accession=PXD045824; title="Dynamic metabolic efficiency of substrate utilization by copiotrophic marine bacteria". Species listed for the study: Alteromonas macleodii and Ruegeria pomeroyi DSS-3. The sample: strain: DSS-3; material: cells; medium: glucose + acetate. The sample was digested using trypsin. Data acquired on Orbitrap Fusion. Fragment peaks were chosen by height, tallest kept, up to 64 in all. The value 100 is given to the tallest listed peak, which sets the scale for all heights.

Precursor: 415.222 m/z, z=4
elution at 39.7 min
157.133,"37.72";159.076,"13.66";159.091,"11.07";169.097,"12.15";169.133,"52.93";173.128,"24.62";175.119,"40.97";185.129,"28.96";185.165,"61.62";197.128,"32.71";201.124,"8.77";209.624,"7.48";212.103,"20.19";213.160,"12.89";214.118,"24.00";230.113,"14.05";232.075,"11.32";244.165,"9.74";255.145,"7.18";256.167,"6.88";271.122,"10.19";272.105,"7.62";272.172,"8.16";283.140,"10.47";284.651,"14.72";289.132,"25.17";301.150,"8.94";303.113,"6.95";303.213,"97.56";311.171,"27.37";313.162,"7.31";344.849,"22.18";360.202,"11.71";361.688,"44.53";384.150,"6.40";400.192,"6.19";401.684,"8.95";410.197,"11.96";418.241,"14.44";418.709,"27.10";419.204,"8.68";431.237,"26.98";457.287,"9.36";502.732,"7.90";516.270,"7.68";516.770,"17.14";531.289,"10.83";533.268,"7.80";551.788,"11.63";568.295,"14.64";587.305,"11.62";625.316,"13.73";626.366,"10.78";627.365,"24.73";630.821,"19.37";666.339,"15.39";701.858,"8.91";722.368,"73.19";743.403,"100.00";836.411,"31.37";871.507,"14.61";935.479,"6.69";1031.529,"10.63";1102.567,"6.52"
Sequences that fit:
#1 LAAAASAAC(cam)KPIDDKR - secure, 99%
Modifications: carbamidomethylation on C9; Molecular formula: C69H120N22O23S; Matched intensity: 41%; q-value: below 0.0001; Species: Ruegeria pomeroyi; Measured neutral mass: 1656.859 Da
Assigned peaks: 743.403 y6 | 303.213 y2 | 175.119 y1 | 157.133 a2 | 185.129 b2 | 214.118 int AAA | 212.103 int AAS-H2O | 630.821 y11²⁺ | 666.339 y12²⁺ | 871.507 y7 | 418.241 y3 | 230.113 int AAS | 551.788 y9²⁺ | 587.305 y10²⁺ | 1031.529 y8 | 301.150 int AAAS | 701.858 y13²⁺ | 533.268 y4 | 516.270 y8²⁺ | 209.624 y3²⁺ | 303.113 int AAC(cam) | 256.167 b3 | 1102.567 y9
Further peaks fit a co-eluting peptide: VIPVNPGHAGQR, 3+, precursor 415.57. Ions: 213.160 b2 | 360.202 y3 | 431.237 y4 | 568.295 y5 | 625.316 y6 | 722.368 y7 | 836.411 y8 | 935.479 y9